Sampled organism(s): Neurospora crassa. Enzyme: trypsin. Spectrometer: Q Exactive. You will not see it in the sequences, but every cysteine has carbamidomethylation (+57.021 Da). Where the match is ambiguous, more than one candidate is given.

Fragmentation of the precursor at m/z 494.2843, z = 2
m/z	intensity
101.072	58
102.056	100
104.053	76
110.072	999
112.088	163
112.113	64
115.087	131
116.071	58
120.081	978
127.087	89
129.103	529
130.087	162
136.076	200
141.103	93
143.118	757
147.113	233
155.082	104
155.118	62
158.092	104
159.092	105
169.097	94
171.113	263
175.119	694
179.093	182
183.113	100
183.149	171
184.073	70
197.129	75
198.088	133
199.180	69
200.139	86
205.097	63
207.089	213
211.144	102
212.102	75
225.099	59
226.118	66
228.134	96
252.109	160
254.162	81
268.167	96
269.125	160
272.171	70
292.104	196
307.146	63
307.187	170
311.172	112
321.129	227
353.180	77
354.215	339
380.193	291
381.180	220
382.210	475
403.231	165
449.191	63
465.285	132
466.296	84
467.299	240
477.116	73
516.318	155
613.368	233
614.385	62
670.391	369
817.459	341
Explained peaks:
ion	m/z
y1 +R	175.119
y3 +ID	403.231
y4 +L	516.318
y5 +P	613.368
y5^2	307.187
y6 +G	670.391
y7 +F	817.459
b2 +AV	171.113
y1-NH3	158.092
a2	143.118
int. GPL	268.167
immonium R-NH3	112.088
immonium F	120.081
Suggested sequence: AVFGPLIDR, probability 0.99
Modifications: none | Chemical formula: C46H74N12O12 | Monoisotopic mass: 986.5549 Da | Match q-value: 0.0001 | From protein: Tubulin-specific chaperone A (NCU03306, Q7SEN8) | Precursor neutral mass: 986.554 Da